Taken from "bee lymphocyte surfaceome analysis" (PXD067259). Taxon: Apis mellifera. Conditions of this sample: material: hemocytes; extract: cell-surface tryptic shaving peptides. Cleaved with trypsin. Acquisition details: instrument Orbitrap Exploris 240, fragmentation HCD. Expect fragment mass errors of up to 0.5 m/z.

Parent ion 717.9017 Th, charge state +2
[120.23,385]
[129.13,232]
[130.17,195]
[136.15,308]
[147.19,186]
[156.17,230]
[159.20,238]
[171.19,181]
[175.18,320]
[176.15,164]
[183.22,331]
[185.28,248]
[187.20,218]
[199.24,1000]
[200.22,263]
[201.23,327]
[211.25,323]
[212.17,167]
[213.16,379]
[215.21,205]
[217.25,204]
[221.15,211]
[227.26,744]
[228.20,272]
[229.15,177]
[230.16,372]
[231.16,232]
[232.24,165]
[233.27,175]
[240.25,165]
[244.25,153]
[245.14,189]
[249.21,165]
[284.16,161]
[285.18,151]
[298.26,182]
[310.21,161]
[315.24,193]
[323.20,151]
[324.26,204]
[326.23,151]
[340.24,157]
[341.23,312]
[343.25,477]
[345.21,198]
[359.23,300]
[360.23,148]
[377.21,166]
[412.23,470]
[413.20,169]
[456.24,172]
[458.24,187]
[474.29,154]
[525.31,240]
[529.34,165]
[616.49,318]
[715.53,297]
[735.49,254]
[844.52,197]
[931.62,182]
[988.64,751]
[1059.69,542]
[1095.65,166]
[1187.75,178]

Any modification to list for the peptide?
The answer is no.

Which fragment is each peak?
156.17 is y1 +H; 213.16 is y2 +G; 341.23 is y3 +Q; 412.23 is y4 +A; 525.31 is y5 +I; 735.49 is y7 +PI; 1095.65 is y11; 227.26 is b2 +LL; 340.24 is b3 +L; 323.20 is y3-H2O; 199.24 is a2; 413.20 is y4+i

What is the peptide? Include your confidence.
LLLGTDSPIIAQGH (confident)